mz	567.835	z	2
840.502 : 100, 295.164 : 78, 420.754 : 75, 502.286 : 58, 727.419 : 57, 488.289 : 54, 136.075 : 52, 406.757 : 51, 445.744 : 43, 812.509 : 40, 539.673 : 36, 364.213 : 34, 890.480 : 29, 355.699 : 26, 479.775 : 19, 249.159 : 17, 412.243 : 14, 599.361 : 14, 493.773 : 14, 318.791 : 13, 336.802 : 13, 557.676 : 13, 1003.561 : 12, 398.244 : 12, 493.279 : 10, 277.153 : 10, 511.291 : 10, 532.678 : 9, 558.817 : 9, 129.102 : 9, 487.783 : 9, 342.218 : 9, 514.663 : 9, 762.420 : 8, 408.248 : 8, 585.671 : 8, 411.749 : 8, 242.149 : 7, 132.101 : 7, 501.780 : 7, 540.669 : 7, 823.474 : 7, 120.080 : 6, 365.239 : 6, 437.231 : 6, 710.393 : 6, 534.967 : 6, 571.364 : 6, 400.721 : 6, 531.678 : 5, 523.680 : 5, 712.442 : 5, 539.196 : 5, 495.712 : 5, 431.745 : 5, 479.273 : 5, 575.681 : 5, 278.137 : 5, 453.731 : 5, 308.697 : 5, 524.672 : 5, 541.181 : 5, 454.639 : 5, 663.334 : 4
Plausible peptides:
1. KRNSIQIYL: 99%
Calculated mass: 1133.6557 Da; Intensity explained: 56%; Bonds covered: 4 of 8; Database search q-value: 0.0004; Protein match: Probable G-protein coupled receptor 34 (GPR34, Q9UPC5); Order taken from the database: K1-I5
Fragment assignments: 132.101: y1, 136.075: Imm-Y, 242.149: IQ internal, 277.153: y2-H2O, 295.164: y2, 355.699: b6-NH3++, 364.213: b6++, 408.248: y3, 411.749: b7-H2O++, 412.243: b7-NH3++, 420.754: b7++, 493.279: b8-H2O++, 493.773: b8-NH3++, 502.286: b8++, 571.364: a5, 599.361: b5, 710.393: b6-NH3, 727.419: b6, 812.509: a7, 823.474: b7-NH3, 840.502: b7, 1003.561: b8

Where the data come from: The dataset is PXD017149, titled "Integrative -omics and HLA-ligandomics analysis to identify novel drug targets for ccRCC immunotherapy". The sample was taken from Homo sapiens. Conditions of this sample: material: tumor tissue; clinical group: clear cell renal cell carcinoma; extract: HLA class I peptides (W6/32 immunoprecipitation). Keep in mind that nobody digested this sample with a protease before measuring it. Spectra were acquired by HCD fragmentation; the instrument was LTQ Orbitrap.